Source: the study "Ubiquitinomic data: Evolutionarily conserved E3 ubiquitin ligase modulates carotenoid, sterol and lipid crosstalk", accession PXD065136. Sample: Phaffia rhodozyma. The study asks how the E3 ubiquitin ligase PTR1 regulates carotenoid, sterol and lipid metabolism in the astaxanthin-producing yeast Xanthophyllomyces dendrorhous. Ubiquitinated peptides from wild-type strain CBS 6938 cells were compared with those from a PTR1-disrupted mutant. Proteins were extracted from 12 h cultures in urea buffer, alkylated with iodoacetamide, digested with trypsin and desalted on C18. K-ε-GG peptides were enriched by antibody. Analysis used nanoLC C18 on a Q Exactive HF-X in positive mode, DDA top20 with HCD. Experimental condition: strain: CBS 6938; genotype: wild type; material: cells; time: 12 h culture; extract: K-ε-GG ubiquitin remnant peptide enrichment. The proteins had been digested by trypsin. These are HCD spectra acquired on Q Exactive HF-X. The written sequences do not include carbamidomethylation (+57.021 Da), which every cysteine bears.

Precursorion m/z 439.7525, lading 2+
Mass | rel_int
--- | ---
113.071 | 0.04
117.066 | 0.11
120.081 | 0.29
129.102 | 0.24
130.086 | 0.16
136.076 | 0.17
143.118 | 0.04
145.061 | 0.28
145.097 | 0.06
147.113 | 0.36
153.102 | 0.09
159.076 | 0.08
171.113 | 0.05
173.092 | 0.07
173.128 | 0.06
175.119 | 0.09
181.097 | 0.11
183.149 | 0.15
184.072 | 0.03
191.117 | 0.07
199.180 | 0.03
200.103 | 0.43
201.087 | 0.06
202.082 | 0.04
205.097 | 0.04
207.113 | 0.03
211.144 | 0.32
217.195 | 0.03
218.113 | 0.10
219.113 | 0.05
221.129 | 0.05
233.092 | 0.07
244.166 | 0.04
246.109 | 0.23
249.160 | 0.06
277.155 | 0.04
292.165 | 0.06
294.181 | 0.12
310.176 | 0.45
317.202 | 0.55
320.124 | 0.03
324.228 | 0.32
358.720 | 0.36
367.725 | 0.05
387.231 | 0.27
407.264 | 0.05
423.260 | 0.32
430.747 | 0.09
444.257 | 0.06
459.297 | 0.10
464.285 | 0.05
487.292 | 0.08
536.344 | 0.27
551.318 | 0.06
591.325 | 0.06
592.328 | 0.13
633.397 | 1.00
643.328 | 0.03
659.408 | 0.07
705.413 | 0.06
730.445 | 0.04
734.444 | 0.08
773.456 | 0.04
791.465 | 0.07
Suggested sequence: SGTPLLYK
Estimated probability: 0.99
Modified residues: none
Elemental formula: C41H67N9O12
Theoretical neutral mass: 877.4909 Da
Mass error: -0.5 ppm
Share of listed intensity explained: 70%
Protein's organism: Phaffia rhodozyma
Measured neutral mass: 877.490 Da
Residues the ladder does not order: none
Annotation: 117.066 -> a2 | 129.102 -> y1-H2O | 130.086 -> y1-NH3 | 136.076 -> imm(Y) | 145.061 -> b2 | 147.113 -> y1 | 159.076 -> int(GT) | 183.149 -> int(PL-CO) | 211.144 -> int(PL) | 218.113 -> a3 | 246.109 -> b3 | 249.160 -> int(LY-CO) | 277.155 -> int(LY) | 292.165 -> y2-H2O | 310.176 -> y2 | 317.202 -> y5++ | 324.228 -> int(PLL) | 358.720 -> y6-H2O++ | 367.725 -> y6++ | 387.231 -> y7-H2O++ | 423.260 -> y3 | 430.747 -> p-H2O++ | 487.292 -> int(PLLY) | 536.344 -> y4 | 551.318 -> b6-H2O | 633.397 -> y5 | 734.444 -> y6 | 773.456 -> y7-H2O | 791.465 -> y7